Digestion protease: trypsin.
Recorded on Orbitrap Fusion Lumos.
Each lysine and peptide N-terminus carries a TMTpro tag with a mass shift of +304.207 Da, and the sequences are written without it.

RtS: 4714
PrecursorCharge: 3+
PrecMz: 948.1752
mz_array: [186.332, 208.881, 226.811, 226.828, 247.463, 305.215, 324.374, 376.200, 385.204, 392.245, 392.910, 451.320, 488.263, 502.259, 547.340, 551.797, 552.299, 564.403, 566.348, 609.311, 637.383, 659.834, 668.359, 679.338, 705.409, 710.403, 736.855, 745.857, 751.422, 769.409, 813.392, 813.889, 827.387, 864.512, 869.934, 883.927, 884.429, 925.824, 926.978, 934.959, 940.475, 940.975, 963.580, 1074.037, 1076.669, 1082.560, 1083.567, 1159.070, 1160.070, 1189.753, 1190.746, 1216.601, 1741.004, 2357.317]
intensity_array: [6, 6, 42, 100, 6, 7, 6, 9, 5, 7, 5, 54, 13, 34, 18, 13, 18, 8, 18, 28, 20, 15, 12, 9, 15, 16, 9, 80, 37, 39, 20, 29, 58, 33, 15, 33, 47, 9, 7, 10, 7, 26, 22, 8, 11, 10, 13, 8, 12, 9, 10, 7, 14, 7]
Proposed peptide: AEYTPHVDTGDYIIVLNADK 0.99
Formula: C116[13C]14H202N26[15N]4O40
Error: -0.3 ppm
Intensity explained: 56%
Interpreted peaks: tag ion 305.215; y1 451.320; b6^2 502.259; b7^2 551.797; y2 566.348; b8^2 609.311; y3 637.383; b9^2 659.834; b3 668.359; b10-H2O^2 679.338; b11-H2O^2 736.855; b11^2 745.857; y4 751.422; b4 769.409; b12^2 827.387; y5 864.512; b13^2 883.927; b13^2+i 884.429; b14^2 940.475; y6 963.580; y7 1076.669; y8 1189.753; y8+i 1190.746